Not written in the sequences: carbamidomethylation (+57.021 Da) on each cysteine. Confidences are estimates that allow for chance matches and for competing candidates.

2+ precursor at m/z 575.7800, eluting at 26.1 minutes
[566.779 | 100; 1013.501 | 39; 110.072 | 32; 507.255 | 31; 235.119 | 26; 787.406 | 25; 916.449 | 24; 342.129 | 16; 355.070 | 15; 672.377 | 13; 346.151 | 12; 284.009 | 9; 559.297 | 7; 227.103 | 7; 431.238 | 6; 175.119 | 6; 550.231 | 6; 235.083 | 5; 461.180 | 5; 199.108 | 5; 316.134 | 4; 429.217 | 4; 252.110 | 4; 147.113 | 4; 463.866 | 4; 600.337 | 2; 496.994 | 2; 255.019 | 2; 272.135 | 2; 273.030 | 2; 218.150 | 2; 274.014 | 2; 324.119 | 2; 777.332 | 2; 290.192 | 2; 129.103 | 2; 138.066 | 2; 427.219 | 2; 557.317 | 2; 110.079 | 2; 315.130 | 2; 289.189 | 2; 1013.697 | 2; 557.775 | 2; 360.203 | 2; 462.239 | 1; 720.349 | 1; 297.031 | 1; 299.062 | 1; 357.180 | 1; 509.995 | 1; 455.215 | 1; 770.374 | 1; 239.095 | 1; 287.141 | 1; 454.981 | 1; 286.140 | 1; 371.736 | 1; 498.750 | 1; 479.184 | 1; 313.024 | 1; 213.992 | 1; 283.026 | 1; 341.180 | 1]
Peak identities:
175.119 → y(1) +R
360.203 → y(3) +AN
431.238 → y(4) +A
559.297 → y(5) +Q
672.377 → y(6) +L
787.406 → y(7) +D
916.449 → y(8) +E
1013.501 → y(9) +P
507.255 → y(9)²⁺
235.119 → b(2) +HP
479.184 → b(4) +ED
272.135 → y(2)-NH3
770.374 → y(7)-NH3
346.151 → b(3)-H2O
461.180 → b(4)-H2O
566.779 → precursor-H2O²⁺
199.108 → PE-CO internal
227.103 → PE internal
324.119 → PED-H2O internal
342.129 → PED internal
357.180 → DLQ internal
455.215 → PEDL internal
110.072 → Imm-H
First choice: HPEDLQAANR, fairly confident
Error: -6.3 ppm; Protein match: ADP-ribosylation factor-binding protein GGA2 (GGA2, Q9UJY4); Organism: Homo sapiens; Neutral mass: 1149.545 Da

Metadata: Taxon: Homo sapiens. For these spectra the fragmentation method was HCD.